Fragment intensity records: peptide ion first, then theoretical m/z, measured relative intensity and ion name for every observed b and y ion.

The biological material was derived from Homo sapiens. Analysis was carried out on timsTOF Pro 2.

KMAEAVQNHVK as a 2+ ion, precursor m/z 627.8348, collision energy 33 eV
Mz=383.240 relInt=385 annotation=y3
Mz=625.342 relInt=646 annotation=y5
Mz=630.328 relInt=1000 annotation=b6
Mz=724.410 relInt=169 annotation=y6
Mz=795.447 relInt=677 annotation=y7
Mz=872.429 relInt=662 annotation=b8
Mz=924.490 relInt=969 annotation=y8
Mz=995.527 relInt=169 annotation=y9
Mz=1126.567 relInt=584 annotation=y10

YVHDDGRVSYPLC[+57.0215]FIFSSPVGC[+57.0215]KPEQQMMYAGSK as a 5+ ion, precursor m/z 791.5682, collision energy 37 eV
Mz=263.139 relInt=580 annotation=b2
Mz=291.166 relInt=598 annotation=y3
Mz=362.203 relInt=505 annotation=y4
Mz=400.198 relInt=299 annotation=b3
Mz=515.225 relInt=421 annotation=b4
Mz=515.241 relInt=280 annotation=b9^2
Mz=522.236 relInt=224 annotation=y9^2
Mz=525.267 relInt=729 annotation=y5
Mz=596.773 relInt=888 annotation=b10^2
Mz=630.252 relInt=93 annotation=b5
Mz=645.299 relInt=103 annotation=b11^2
Mz=656.307 relInt=103 annotation=y6
Mz=699.331 relInt=243 annotation=y12^2
Mz=701.841 relInt=1000 annotation=b12^2
Mz=781.856 relInt=710 annotation=b13^2
Mz=787.348 relInt=439 annotation=y7
Mz=807.857 relInt=224 annotation=y14^2
Mz=855.391 relInt=935 annotation=b14^2
Mz=857.391 relInt=505 annotation=y15^2
Mz=905.918 relInt=878 annotation=y16^2
Mz=911.933 relInt=206 annotation=b15^2
Mz=949.434 relInt=327 annotation=y17^2
Mz=992.950 relInt=234 annotation=y18^2
Mz=1029.475 relInt=365 annotation=b9
Mz=1043.465 relInt=430 annotation=y9
Mz=1066.484 relInt=393 annotation=y19^2
Mz=1072.499 relInt=131 annotation=b18^2
Mz=1172.507 relInt=112 annotation=y10
Mz=1192.538 relInt=411 annotation=b10
Mz=1269.560 relInt=636 annotation=y11
Mz=1279.086 relInt=262 annotation=b22^2
Mz=1397.655 relInt=93 annotation=y12

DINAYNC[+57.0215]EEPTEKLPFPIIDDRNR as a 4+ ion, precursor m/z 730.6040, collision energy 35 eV
Mz=289.162 relInt=316 annotation=y2
Mz=343.161 relInt=709 annotation=b3
Mz=414.198 relInt=633 annotation=b4
Mz=445.263 relInt=291 annotation=y3
Mz=499.773 relInt=1000 annotation=y8^2
Mz=573.307 relInt=127 annotation=y9^2
Mz=577.262 relInt=532 annotation=b5
Mz=621.833 relInt=519 annotation=y10^2
Mz=675.317 relInt=165 annotation=y5
Mz=678.375 relInt=506 annotation=y11^2
Mz=806.944 relInt=127 annotation=y13^2
Mz=905.994 relInt=405 annotation=y15^2
Mz=970.515 relInt=329 annotation=y16^2
Mz=1035.037 relInt=139 annotation=y17^2
Mz=1115.052 relInt=329 annotation=y18^2
Mz=1172.073 relInt=924 annotation=y19^2
Mz=1253.605 relInt=570 annotation=y20^2

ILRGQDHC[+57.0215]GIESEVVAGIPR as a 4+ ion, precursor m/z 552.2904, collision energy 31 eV
Mz=272.172 relInt=785 annotation=y2
Mz=410.725 relInt=1000 annotation=b7^2
Mz=442.277 relInt=807 annotation=y4
Mz=490.740 relInt=850 annotation=b8^2
Mz=513.314 relInt=559 annotation=y5
Mz=519.251 relInt=301 annotation=b9^2
Mz=568.357 relInt=118 annotation=b5
Mz=575.793 relInt=731 annotation=b10^2
Mz=612.383 relInt=376 annotation=y6
Mz=640.314 relInt=108 annotation=b11^2
Mz=683.383 relInt=312 annotation=b6
Mz=683.830 relInt=452 annotation=b12^2
Mz=711.451 relInt=108 annotation=y7
Mz=748.352 relInt=850 annotation=b13^2
Mz=820.442 relInt=473 annotation=b7
Mz=980.473 relInt=108 annotation=b8
Mz=1037.495 relInt=570 annotation=b9

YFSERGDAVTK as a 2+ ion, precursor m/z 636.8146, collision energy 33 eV
Mz=248.160 relInt=755 annotation=y2
Mz=347.229 relInt=387 annotation=y3
Mz=418.266 relInt=113 annotation=y4
Mz=533.293 relInt=830 annotation=y5
Mz=590.314 relInt=217 annotation=y6
Mz=683.315 relInt=94 annotation=b5
Mz=855.363 relInt=1000 annotation=b7
Mz=875.458 relInt=94 annotation=y8
Mz=926.400 relInt=642 annotation=b8
Mz=962.490 relInt=311 annotation=y9
Mz=1025.469 relInt=321 annotation=b9
Mz=1109.559 relInt=198 annotation=y10
Mz=1126.516 relInt=377 annotation=b10

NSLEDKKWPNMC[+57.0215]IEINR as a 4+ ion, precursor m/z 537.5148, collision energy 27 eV
Mz=289.162 relInt=339 annotation=y2
Mz=402.246 relInt=1000 annotation=y3
Mz=531.289 relInt=177 annotation=y4
Mz=559.236 relInt=177 annotation=b5
Mz=644.373 relInt=468 annotation=y5
Mz=672.324 relInt=452 annotation=b11^2
Mz=1001.505 relInt=823 annotation=b8
Mz=1017.001 relInt=709 annotation=y16^2

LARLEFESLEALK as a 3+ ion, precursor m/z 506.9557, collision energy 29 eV
Mz=260.197 relInt=438 annotation=y2
Mz=292.182 relInt=766 annotation=b5^2
Mz=331.234 relInt=766 annotation=y3
Mz=341.230 relInt=719 annotation=b3
Mz=454.314 relInt=375 annotation=b4
Mz=460.277 relInt=656 annotation=y4
Mz=573.361 relInt=531 annotation=y5
Mz=583.356 relInt=797 annotation=b5
Mz=660.393 relInt=812 annotation=y6
Mz=703.388 relInt=438 annotation=y12^2
Mz=730.425 relInt=156 annotation=b6
Mz=789.435 relInt=359 annotation=y7
Mz=859.467 relInt=172 annotation=b7
Mz=946.499 relInt=1000 annotation=b8